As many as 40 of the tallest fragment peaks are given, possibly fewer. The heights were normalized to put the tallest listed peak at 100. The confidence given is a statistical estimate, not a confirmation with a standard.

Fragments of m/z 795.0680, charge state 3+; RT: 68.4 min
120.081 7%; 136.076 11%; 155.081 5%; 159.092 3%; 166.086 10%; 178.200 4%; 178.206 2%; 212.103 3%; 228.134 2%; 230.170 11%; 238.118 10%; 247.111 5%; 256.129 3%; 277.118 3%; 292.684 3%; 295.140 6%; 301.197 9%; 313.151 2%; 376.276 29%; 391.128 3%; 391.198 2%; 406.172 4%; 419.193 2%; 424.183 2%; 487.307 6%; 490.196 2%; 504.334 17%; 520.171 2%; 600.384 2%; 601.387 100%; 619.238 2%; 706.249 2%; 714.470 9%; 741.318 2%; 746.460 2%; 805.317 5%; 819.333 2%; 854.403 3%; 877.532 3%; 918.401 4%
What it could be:
1. VM(ox)AGDEWLFEGPGTYIPQK(tmt): secure
Modified residues: oxidation on M2 and a TMT 6/10/11-plex tag on K19
Formula: C107[13C]4H164N23[15N]O32S
Bond coverage: 10 of 18
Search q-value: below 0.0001
Protein match: Major vault protein (Mvp, Q9EQK5)
Location: 137-155
Species: Mus musculus
Neutral mass: 2382.182 Da
Residues whose order the peaks leave open: V1-M2, A3-D5, F9-T14
Peak annotations: {"y3": 601.387, "y1": 376.276, "y2": 504.334, "immonium Y": 136.076, "whole tag": 230.170, "int PGT-H2O": 238.118, "y3^2+": 301.197, "y4": 714.470, "immonium F": 120.081, "y2-NH3": 487.307, "int GP": 155.081, "b2": 247.111, "b7": 805.317, "b8": 918.401, "int PGT": 256.129, "int M(ox)AGD": 391.128, "int GPG": 212.103, "y5": 877.532, "b8-CH4SO": 854.403, "immonium W": 159.092, "int FE": 277.118, "y3-NH3^2+": 292.684, "int PGTY": 419.193, "b7-CH4SO": 741.318, "b6": 619.238, "b5": 490.196, "int GPGT": 313.151}

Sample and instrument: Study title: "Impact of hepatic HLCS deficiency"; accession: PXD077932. The sample was sourced from Mus musculus. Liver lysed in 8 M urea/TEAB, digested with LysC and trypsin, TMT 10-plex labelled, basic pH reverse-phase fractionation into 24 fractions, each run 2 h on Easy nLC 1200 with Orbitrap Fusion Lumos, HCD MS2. The sample: run type: fraction series; material: liver; genotype: Hlcs floxed; time: 24 h fasted; tmt mix: eGFP-injected control and iCre-injected Hlcs liver knockout; fraction: 14. Proteins were cut into peptides with trypsin. Fragmentation by HCD; spectra measured on Orbitrap Fusion Lumos.